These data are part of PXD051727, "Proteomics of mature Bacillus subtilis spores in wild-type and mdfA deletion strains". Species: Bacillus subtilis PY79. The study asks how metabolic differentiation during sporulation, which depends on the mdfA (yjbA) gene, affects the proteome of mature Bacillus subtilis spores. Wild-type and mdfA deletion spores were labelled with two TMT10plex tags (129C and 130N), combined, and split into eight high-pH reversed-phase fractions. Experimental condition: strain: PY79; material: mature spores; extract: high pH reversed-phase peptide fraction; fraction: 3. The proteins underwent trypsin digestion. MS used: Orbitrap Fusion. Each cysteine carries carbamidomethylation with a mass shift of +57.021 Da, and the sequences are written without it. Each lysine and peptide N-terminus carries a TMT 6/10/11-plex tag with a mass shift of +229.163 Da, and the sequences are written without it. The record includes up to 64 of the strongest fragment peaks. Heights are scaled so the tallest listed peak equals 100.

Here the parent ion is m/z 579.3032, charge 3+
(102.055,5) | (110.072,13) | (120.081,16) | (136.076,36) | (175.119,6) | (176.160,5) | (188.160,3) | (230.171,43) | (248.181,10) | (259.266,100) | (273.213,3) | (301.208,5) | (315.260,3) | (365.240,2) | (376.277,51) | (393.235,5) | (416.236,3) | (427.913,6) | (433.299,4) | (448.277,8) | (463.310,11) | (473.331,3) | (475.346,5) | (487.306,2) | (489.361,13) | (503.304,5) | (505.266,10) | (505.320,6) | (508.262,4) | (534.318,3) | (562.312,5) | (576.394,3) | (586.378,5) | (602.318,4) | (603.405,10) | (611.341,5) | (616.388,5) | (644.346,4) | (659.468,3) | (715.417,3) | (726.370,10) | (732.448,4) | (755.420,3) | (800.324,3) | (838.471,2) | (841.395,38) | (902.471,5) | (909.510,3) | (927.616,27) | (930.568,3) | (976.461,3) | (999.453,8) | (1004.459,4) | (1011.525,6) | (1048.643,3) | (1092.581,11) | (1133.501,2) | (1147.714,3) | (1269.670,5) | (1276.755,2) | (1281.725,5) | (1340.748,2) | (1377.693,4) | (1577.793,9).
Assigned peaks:
376.277 y1
230.171 intact tag
841.395 b5
136.076 Y immonium
120.081 F immonium
489.361 y2
603.405 y3
726.370 b4
448.277 b2
102.055 E immonium
611.341 b3
586.378 y3-NH3
301.208 b1
732.448 y4
1004.459 b6
715.417 y4-NH3
273.213 a1
976.461 a6
1133.501 b7
First choice: AFYDDYENLK (near certain)
Modifications: only the fixed ones | Formula: C75[13C]8H120N14[15N]2O24 | Monoisotopic mass: 1734.8870 Da | Error: +0.4 ppm | Intensity explained: 44% | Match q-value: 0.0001 | Protein match: L-Lysine--8-amino-7-oxononanoate transaminase (bioK, P53555) | Residues: 301-310 | Taxon: Bacillus subtilis | Measured neutral mass: 1734.888 Da | Order not fixed by the main ion series: none